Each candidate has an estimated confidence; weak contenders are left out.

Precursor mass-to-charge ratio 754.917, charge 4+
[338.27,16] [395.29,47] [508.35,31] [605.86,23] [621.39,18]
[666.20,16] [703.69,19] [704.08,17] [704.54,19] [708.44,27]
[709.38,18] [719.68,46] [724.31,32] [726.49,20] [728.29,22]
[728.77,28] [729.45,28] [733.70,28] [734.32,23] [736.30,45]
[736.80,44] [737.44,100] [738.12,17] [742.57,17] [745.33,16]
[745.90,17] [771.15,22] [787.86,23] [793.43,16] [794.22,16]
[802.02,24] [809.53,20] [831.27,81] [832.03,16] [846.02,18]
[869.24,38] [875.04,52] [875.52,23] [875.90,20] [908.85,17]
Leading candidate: VIHSELQGGNKSPVTLTAYIVTSLLGYR
ID confidence: 0.90
Other candidates: none
Chemical formula: C136H222N36O41
Calculated monoisotopic mass: 3015.6393 Da
Bonds covered: 8 of 27
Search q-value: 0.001
Observed mass: 3015.639 Da
Peak identities:
338.27 → y2
395.29 → y3
508.35 → y4
621.39 → y5
708.44 → y6
724.31 → b14++
736.80 → b21+++
809.53 → y7
831.27 → b16++
875.04 → b25+++ or y16-H2O++

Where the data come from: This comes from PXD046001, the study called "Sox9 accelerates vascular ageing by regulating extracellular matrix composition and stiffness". Species of origin: Homo sapiens. The study asks how Sox9 and cellular senescence shape the composition of the extracellular matrix made by human vascular smooth muscle cells. Decellularized matrix from young primary cells (control or Sox9 overexpression) and from replicatively senescent cells was analysed by label-free proteomics, with two donor isolates per group. Recorded for this sample: strain: primary aortic vascular smooth muscle cells; material: decellularized extracellular matrix; genotype: Sox9 overexpression; treatment: EGFP-CMV-Sox9 adenovirus; cell state: young (early passage). For digestion, trypsin was used. Run on Orbitrap Fusion Lumos. The fragment scans are low resolution (about ±0.5 m/z).